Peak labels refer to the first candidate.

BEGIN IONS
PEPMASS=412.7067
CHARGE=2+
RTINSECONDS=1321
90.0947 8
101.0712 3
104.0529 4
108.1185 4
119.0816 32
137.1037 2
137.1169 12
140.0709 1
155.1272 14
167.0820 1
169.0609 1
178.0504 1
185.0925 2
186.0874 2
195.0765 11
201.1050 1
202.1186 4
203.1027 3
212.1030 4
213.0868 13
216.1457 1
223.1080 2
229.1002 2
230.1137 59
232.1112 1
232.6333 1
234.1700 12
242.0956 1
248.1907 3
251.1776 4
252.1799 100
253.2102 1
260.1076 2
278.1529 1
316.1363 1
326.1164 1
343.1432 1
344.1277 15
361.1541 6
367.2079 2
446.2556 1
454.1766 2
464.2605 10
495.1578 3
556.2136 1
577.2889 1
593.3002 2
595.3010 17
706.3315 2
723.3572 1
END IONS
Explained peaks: {"155.1272": "y1", "252.1799": "y2", "367.2079": "y3", "464.2605": "y4", "232.6333": "y4(2+)", "595.3010": "y5", "723.3572": "y6", "230.1137": "b2", "361.1541": "b3", "137.1169": "y1-H2O", "234.1700": "y2-H2O", "577.2889": "y5-H2O", "706.3315": "y6-NH3", "212.1030": "b2-H2O", "213.0868": "b2-NH3", "343.1432": "b3-H2O", "344.1277": "b3-NH3", "202.1186": "a2", "201.1050": "internal MP-CO", "229.1002": "internal MP", "232.1112": "internal QM-CO", "260.1076": "internal QM", "101.0712": "imm. Q", "104.0529": "imm. M"}
Potential peptides:
- TQMPDPK(+8) [0.99]
PTMs: a heavy SILAC label on K7; Calculated monoisotopic mass: 823.3989 Da; Precursor mass error: -0.1 ppm; Share of listed intensity explained: 75%; Bond coverage: 6 of 6; Residues whose order the peaks leave open: none

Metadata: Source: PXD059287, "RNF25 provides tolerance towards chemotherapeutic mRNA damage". The analysed material came from Homo sapiens. Sample conditions: strain: HAP1; material: cells; dose: 5 µM; time: 4 hours; extract: diGly (ubiquitin remnant) peptide enrichment. Protease for the digest: trypsin. MS/MS on Q Exactive Plus, fragmentation by HCD.